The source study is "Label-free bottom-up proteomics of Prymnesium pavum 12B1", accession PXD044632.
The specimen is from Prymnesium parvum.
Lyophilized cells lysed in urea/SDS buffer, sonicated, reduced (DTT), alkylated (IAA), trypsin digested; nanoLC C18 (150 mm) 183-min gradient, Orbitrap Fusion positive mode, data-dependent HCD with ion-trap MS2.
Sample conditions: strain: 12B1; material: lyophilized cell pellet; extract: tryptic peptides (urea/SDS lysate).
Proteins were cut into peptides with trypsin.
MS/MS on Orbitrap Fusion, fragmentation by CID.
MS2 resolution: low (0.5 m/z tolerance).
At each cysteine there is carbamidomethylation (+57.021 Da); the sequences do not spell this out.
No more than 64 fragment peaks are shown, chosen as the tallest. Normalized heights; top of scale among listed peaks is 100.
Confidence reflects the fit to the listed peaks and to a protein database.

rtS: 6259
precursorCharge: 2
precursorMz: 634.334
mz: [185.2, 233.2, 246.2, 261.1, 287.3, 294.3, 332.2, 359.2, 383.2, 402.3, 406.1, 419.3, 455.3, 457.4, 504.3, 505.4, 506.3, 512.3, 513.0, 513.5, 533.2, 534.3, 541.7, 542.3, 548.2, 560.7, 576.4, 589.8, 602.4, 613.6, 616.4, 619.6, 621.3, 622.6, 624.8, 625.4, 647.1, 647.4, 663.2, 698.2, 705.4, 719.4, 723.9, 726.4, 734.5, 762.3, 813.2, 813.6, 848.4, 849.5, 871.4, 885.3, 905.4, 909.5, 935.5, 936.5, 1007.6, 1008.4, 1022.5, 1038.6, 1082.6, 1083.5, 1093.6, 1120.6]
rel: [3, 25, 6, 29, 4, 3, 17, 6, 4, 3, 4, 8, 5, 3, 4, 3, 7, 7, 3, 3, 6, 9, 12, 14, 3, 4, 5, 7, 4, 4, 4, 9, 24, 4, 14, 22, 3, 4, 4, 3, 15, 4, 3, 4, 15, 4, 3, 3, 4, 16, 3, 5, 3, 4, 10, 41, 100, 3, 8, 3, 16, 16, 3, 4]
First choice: FLASDIDFLAR (0.99)
Calculated mass: 1266.6608 Da
Matched intensity: 60%
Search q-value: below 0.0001
Source protein: Uncharacterized protein (AB1Y20_021318, A0AB34JLQ4)
Order not fixed by the main ion series: none
Annotation:
246.2,y2
359.2,y3
506.3,y4
621.3,y5
734.5,y6
849.5,y7
936.5,y8
1007.6,y9
504.3,y9^2
1120.6,y10
261.1,b2
332.2,b3
419.3,b4
534.3,b5
647.4,b6
762.3,b7
909.5,b8
1022.5,b9
1093.6,b10
233.2,a2
625.4,p-H2O^2
1008.4,y9+i